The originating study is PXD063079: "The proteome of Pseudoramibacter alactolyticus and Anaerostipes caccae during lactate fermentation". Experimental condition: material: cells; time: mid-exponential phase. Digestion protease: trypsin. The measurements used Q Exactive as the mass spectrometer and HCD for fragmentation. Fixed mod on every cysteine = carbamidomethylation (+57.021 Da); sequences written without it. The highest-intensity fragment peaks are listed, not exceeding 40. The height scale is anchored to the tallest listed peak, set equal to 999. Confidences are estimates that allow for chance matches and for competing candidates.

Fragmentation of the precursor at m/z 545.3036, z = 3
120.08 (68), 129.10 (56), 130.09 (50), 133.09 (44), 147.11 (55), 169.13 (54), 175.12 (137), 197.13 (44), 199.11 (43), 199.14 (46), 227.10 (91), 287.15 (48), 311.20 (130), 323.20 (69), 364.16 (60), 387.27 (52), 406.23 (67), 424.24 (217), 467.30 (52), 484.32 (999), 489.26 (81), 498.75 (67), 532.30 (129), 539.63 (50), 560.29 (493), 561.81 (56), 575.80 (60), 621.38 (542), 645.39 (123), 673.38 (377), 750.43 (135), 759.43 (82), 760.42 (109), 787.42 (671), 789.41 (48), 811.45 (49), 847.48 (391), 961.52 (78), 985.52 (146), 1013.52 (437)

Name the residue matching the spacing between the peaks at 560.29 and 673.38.
They sit 113.09 apart, and that matches leucine or isoleucine (L/I) (residue mass 113.08).

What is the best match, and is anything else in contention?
{"FRANALNPEHPVLR": "secure"}

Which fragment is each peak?
imm. F 120.08
int(PV-CO) 169.13
y1 175.12
int(PV) 197.13
int(PE-CO) 199.11
int(PE) 227.10
b2-NH3 287.15
y5(2+) 311.20
int(PEH) 364.16
y3 387.27
y7(2+) 424.24
y4-NH3 467.30
y4 484.32
b4 489.26
b9-NH3(2+) 498.75
a5 532.30
p-NH3(3+) 539.63
b5 560.29
b10(2+) 575.80
y5 621.38
a6 645.39
b6 673.38
y6 750.43
a7 759.43
b7 787.42
y7 847.48
y8 961.52
a9 985.52
b9 1013.52